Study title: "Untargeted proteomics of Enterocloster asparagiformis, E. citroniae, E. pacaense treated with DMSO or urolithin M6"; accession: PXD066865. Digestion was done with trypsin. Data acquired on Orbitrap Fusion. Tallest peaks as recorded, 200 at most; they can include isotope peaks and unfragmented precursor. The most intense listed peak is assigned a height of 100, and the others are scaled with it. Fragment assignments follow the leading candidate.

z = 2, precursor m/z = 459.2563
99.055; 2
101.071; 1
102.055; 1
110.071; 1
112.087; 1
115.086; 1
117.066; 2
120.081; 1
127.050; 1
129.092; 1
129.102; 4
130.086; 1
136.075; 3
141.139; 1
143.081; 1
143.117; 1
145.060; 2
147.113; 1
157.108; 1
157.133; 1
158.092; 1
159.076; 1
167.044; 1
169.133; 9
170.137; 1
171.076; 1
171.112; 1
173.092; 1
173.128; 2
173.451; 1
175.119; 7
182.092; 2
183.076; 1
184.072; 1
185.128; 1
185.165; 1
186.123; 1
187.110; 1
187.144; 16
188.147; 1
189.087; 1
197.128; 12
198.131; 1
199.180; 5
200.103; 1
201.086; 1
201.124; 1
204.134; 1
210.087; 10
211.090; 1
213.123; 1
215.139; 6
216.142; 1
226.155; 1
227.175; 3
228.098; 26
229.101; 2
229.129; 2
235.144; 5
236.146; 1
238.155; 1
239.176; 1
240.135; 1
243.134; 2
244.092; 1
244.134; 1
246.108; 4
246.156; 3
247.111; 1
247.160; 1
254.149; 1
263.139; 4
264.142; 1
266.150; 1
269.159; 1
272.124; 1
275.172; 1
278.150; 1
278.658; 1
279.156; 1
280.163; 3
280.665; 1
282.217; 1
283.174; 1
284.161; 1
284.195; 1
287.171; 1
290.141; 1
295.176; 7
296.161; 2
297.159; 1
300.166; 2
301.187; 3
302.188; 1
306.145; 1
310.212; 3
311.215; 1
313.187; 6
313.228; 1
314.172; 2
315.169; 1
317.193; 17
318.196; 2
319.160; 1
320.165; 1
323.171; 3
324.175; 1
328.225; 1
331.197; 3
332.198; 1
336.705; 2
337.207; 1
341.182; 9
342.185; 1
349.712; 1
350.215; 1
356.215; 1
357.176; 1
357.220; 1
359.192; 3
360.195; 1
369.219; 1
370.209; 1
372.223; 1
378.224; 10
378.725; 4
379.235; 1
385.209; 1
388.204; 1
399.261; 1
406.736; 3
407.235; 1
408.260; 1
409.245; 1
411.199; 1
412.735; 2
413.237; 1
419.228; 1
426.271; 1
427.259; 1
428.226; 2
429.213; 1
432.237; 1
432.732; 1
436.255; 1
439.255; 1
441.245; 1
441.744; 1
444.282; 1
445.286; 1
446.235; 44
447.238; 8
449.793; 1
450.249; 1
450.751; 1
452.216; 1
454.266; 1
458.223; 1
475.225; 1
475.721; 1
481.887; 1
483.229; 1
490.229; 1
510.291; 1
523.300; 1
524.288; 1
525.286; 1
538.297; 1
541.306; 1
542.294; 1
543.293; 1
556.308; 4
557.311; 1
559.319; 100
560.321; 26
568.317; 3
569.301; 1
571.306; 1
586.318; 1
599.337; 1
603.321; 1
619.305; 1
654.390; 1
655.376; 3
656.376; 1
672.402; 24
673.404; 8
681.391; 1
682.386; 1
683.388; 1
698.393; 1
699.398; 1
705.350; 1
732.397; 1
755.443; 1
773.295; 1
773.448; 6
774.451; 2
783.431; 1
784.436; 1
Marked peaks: immonium E 102.055 | immonium R-NH3 112.087 | int AA-CO 115.086 | a2 117.066 | b2-H2O 127.050 | int AA 143.081 | b2 145.060 | y1-H2O 157.108 | y1-NH3 158.092 | int ST-H2O 171.076 | int EA-CO 173.092 | y1 175.119 | int EA-H2O 183.076 | int TI-CO 187.144 | int TI-CO isotope 188.147 | int ST 189.087 | int TI-H2O 197.128 | int TI-H2O isotope 198.131 | int IL-CO 199.180 | int EA 201.086 | int TI 215.139 | int TI isotope 216.142 | int IL 227.175 | b3-H2O 228.098 | b3-H2O isotope 229.101 | y2-NH3 229.129 | int LE 243.134 | b3 246.108 | y2 246.156 | b3 isotope 247.111 | y2 isotope 247.160 | int EAA 272.124 | y5 2+ 280.163 | y5 2+ isotope 280.665 | int LEA-H2O 296.161 | y3-NH3 300.166 | int TIL-H2O 310.212 | int TIL-H2O isotope 311.215 | int LEA 314.172 | y3 317.193 | y3 isotope 318.196 | int TIL 328.225 | a4 331.197 | a4 isotope 332.198 | y6 2+ 336.705 | y6 2+ isotope 337.207 | b4-H2O 341.182 | b4-H2O isotope 342.185 | int ILE 356.215 | b4 359.192 | b4 isotope 360.195 | y7-H2O 2+ 378.224 | y7-H2O 2+ isotope 378.725 | int LEAA 385.209 | y4-H2O 428.226 | y4-NH3 429.213 | y4 446.235 | y4 isotope 447.238 | prec-H2O 2+ 450.249 | prec-H2O 2+ isotope 450.751 | b5-H2O 454.266 | y5-H2O 541.306 | y5-NH3 542.294 | y5-NH3 isotope 543.293 | y5 559.319 | y5 isotope 560.321 | y6-H2O 654.390 | y6-NH3 655.376 | y6-NH3 isotope 656.376 | y6 672.402 | y6 isotope 673.404 | y7-H2O 755.443 | y7 773.448 | y7 isotope 774.451
Matches: {"GSTILEAAR": "secure"}
Modifications: none | Calculated monoisotopic mass: 916.4978 Da | Precursor mass error: +0.3 ppm | Precursor neutral mass: 916.498 Da